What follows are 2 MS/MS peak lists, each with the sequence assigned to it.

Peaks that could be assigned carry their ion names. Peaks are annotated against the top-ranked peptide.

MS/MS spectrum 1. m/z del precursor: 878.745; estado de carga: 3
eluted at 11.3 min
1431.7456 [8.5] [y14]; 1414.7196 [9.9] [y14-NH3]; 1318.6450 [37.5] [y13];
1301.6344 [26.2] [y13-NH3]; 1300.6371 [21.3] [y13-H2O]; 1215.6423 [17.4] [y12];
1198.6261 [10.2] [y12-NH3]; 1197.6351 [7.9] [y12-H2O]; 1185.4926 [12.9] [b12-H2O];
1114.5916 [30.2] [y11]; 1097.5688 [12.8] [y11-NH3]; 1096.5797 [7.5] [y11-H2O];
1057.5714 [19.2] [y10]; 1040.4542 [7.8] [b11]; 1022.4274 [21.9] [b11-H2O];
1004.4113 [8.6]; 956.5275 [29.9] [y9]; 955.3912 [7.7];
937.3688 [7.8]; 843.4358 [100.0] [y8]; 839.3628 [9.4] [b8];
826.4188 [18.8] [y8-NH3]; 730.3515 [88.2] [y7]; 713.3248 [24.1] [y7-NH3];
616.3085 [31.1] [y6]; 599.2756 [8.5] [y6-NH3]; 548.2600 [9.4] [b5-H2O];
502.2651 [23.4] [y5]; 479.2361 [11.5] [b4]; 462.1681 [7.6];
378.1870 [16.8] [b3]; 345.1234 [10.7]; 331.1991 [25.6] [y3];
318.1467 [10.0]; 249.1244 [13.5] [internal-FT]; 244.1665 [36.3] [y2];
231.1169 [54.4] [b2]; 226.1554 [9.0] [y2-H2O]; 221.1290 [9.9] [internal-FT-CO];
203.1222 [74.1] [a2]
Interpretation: MVFTSSADGGSYICTGTLLNNGNSPK, probability 0.99
Theoretical neutral mass: 2633.2102 Da
Intensity explained: 94%
Residues whose order the peaks leave open: M1-V2, S5-D8, G9-S11, G22-N23, P25-K26

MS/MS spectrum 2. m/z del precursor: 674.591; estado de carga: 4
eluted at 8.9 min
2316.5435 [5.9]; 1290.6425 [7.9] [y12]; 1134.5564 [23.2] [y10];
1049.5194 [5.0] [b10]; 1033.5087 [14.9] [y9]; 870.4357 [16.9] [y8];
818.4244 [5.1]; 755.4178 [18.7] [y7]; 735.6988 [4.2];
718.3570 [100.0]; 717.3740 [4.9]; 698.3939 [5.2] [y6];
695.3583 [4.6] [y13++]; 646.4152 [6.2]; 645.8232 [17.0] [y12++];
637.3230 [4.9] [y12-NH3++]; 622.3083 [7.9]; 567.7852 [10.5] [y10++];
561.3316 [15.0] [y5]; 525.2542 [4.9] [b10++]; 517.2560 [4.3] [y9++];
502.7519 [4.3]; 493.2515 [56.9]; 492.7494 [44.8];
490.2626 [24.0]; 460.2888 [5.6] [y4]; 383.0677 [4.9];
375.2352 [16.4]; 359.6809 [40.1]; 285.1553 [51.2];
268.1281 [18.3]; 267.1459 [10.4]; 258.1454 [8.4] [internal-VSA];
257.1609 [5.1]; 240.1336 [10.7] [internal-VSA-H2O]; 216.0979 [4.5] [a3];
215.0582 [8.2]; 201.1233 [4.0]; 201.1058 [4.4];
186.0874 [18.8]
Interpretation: GDAKKYSQGNVSAVGVTYDGHTALTR, probability 0.90
Theoretical neutral mass: 2694.3362 Da
Intensity explained: 29%
Residues whose order the peaks leave open: G1-N10, V11-A13, G15-V16, A23-R26

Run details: The proteins underwent trypsin digestion. How were the spectra acquired? On Q Exactive, using HCD.